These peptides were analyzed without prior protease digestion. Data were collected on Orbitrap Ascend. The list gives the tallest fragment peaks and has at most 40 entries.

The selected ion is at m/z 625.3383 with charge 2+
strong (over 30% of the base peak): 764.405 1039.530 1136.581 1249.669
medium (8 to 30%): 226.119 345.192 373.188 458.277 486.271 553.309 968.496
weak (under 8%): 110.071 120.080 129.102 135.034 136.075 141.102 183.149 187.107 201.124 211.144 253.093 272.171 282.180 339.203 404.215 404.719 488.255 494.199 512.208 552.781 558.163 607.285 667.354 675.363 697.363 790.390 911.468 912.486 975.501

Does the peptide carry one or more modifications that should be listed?
No modification to report.

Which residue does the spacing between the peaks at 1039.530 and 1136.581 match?
Difference 97.051, in line with proline (P) (residue mass 97.053).

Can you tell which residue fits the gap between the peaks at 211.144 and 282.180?
Gap of 71.036 observed, consistent with residue mass 71.037 for alanine (A).

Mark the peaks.
y2 272.171, y5 553.309, y6 667.354, y7 764.405, y8 911.468, y9 968.496, y10 1039.530, y11 1136.581, b2 211.144, b3 282.180, b4 339.203, b5 486.271, b7 697.363, a2 183.149, a5 458.277, precursor 1249.669, internal-PAG 226.119, internal-PAGF 373.188, imm F 120.080

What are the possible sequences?
IPAGFPNPPSPR (99%)